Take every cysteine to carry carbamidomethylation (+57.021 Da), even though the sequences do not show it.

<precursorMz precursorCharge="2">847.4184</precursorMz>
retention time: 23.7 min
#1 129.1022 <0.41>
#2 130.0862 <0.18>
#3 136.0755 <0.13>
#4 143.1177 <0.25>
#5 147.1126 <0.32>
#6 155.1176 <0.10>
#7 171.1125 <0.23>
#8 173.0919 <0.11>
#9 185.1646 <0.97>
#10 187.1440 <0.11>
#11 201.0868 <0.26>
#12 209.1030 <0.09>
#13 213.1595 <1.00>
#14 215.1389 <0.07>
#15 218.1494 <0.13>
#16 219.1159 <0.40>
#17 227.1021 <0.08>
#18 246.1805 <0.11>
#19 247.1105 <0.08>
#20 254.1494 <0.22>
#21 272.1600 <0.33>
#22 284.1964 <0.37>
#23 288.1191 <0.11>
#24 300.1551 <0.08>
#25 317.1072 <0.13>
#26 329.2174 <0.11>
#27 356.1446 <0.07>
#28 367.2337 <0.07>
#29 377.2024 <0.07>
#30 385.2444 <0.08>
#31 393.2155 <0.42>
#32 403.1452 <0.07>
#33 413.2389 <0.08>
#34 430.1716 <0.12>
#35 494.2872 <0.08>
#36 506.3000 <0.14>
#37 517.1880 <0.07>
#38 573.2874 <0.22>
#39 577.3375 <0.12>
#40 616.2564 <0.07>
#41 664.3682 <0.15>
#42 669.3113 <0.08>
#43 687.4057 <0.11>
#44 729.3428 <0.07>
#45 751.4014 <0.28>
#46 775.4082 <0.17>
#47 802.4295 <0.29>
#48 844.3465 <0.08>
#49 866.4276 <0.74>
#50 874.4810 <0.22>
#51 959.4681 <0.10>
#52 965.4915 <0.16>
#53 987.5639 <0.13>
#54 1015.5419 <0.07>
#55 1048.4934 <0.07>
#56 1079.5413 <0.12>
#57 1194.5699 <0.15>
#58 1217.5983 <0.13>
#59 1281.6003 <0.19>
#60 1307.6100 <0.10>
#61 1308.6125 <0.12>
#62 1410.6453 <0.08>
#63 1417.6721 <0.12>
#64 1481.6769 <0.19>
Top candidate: IVAESDNVN[+0.9840]SSAIM[+15.9949]VK
Estimated confidence: 99%
PTMs: deamidation on N9 and oxidation on M14; Precursor error: -1.0 ppm; Protein match: ABC transporter, substrate-binding protein, family 3 (RIL182_00217, C7GCP2); Residues: 231-246; Residues the ladder does not order: I1-V2
Fragment assignments: 129.10 [y1-H2O]; 130.09 [y1-NH3]; 143.12 [internal-VA-CO]; 147.11 [y1]; 171.11 [internal-VA]; 173.09 [internal-AE-CO]; 185.16 [a2]; 201.09 [internal-AE]; 213.16 [b2]; 219.12 [internal-M[+15.9949]V-CO]; 246.18 [y2]; 247.11 [internal-M[+15.9949]V]; 254.15 [internal-SAI-H2O]; 272.16 [internal-SAI]; 284.20 [b3]; 288.12 [internal-AES]; 300.16 [internal-VAE]; 317.11 [internal-SDN]; 329.22 [y3-CH4SO]; 385.24 [a4]; 393.22 [y3]; 403.15 [internal-AESD]; 413.24 [b4]; 506.30 [y4]; 577.34 [y5]; 664.37 [y6]; 687.41 [y7-CH4SO]; 729.34 [b7]; 751.40 [y7]; 802.43 [y8-CH4SO]; 866.43 [y8]; 965.49 [y9]; 1015.54 [y10-CH4SO]; 1079.54 [y10]; 1194.57 [y11]; 1217.60 [y12-CH4SO]; 1281.60 [y12]; 1410.65 [y13]; 1417.67 [y14-CH4SO]; 1481.68 [y14]

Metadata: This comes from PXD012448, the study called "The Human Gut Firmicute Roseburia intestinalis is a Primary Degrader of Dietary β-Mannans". The sample analysed here came from Roseburia intestinalis L1-82. Conditions of this sample: strain: L1-82; genome: PRJNA30005; medium: YCFA with 0.5% glucose; time: mid-exponential phase. Proteolytic enzyme: trypsin. Spectra were recorded on Q Exactive using HCD fragmentation.